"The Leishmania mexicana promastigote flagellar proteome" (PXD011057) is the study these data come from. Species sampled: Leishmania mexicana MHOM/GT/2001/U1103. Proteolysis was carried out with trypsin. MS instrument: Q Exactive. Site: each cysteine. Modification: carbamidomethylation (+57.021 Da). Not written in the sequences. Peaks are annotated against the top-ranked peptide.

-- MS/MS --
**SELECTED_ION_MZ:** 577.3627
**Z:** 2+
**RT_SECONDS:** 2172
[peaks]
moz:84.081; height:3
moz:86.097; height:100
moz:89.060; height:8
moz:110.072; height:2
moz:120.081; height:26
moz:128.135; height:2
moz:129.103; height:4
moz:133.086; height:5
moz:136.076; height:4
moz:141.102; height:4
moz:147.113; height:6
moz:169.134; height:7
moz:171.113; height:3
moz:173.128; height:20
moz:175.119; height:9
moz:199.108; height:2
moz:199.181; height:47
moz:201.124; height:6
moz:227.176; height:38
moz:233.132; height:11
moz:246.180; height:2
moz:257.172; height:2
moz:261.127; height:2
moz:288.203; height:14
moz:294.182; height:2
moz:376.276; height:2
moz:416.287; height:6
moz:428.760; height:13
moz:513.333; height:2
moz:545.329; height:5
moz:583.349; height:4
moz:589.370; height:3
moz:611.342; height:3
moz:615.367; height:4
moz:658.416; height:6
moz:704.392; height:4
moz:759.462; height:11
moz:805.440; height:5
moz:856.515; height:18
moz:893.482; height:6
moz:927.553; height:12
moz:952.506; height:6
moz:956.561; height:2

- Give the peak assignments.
  86.097 -> immonium L/I | 199.181 -> a2 | 227.176 -> b2 | 856.515 -> y8 | 428.760 -> y8++ | 927.553 -> y9 | 759.462 -> y7 | 416.287 -> y4 | 147.113 -> y1 | 658.416 -> y6 | 545.329 -> y5 | 129.103 -> y1-H2O | 171.113 -> GL internal | 611.342 -> PTLEGL internal | 84.081 -> immonium K-NH3 | 199.108 -> PT internal | 246.180 -> y2

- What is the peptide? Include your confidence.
  ILAPTLEGLVK
Probability correct: 99%
Alternatives: none

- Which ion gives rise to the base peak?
  Ion immonium L/I is the peak at m/z 86.097: the immonium ion of leucine or isoleucine.

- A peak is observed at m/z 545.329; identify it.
  m/z 545.329 is due to y5, that is, the last 5 residues (EGLVK), charge 1+.

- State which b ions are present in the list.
  b2.

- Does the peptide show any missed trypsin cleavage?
  No site was missed.